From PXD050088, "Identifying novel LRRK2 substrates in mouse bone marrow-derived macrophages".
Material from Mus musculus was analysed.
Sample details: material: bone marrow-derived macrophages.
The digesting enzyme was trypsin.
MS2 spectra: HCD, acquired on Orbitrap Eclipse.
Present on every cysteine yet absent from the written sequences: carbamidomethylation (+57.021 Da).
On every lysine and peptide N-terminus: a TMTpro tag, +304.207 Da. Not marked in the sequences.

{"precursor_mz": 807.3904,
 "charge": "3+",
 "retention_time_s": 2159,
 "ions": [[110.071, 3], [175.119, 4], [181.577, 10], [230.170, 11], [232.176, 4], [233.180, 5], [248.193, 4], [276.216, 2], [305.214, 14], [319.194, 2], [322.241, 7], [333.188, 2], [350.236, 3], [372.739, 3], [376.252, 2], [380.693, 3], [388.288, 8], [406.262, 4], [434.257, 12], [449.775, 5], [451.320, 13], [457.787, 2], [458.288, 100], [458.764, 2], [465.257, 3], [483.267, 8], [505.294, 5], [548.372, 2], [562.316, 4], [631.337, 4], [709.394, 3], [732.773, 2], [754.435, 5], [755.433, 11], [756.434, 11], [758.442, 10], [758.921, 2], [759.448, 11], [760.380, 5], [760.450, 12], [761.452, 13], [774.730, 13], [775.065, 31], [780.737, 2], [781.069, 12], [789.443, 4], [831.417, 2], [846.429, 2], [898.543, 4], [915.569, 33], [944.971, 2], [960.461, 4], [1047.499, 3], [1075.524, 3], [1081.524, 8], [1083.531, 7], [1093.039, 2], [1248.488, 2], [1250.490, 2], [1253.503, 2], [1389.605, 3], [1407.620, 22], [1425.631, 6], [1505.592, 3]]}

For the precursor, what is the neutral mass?
In daltons, 2419.149, from (m/z − 1.00728) × 3.

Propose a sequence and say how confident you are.
EAGS[Phospho]EAESSSADPGPGRK (99%)

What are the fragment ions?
[(305.214, "cleaved tag"), (372.739, "y4-17^2"), (406.262, "a1"), (434.257, "b1"), (449.775, "y6-17^2"), (451.320, "y1"), (458.288, "y6^2"), (465.257, "internal PGPGR"), (505.294, "b2"), (562.316, "b3"), (631.337, "b4-98"), (760.380, "b5-98"), (774.730, "precursor-98^3"), (775.065, "precursor-98^3 isotope"), (831.417, "b6-98"), (846.429, "y14^2"), (898.543, "y6-17"), (915.569, "y6"), (944.971, "y17-98^2"), (960.461, "b7-98"), (1047.499, "b8-98"), (1407.620, "b12-98"), (1505.592, "b12")]

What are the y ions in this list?
y1, y6 and y14.